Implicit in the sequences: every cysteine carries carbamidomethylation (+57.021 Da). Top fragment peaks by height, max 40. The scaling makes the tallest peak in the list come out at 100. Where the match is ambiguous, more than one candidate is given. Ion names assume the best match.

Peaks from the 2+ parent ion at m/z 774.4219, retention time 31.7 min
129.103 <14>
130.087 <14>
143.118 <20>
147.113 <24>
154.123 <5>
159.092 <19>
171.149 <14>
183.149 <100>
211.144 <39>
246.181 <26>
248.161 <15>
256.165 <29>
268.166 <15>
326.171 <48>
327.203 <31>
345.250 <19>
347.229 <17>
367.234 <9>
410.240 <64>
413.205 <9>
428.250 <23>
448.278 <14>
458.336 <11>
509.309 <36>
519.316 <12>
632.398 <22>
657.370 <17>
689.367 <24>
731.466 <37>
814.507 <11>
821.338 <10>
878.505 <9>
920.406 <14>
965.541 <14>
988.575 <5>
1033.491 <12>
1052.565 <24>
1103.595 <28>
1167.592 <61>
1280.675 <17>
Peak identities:
y1 +K: 147.113
y2 +V: 246.181
y3 +V: 345.250
y4 +I: 458.336
y8: 878.505
y9 +S: 965.541
y10 +S: 1052.565
y11 +D: 1167.592
y12 +L: 1280.675
y13 2+ +P: 689.367
b3 +GIP: 268.166
y1-H2O: 129.103
y1-NH3: 130.087
y8-CH4SO: 814.507
y10-CH4SO: 988.575
y11-CH4SO: 1103.595
y13-CH4SO 2+: 657.370
a2: 143.118
internal-PLD: 326.171
internal-PLDS: 413.205
Peptide call: GIPLDSSSSM(+15.99)VIVVK
Assignment confidence: very high, 99%
Also possible: none in contention
Mods: oxidation on M10
Mass error: +1.0 ppm
Share of listed intensity explained: 44%
Bond coverage: 10 of 14
Organism: Mus musculus
Stretches of unproven order: G1-I2, S8-V11

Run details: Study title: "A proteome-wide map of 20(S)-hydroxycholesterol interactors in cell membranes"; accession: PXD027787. The material is from Mus musculus. The peptides come from proteins digested with trypsin. Fragmented using HCD.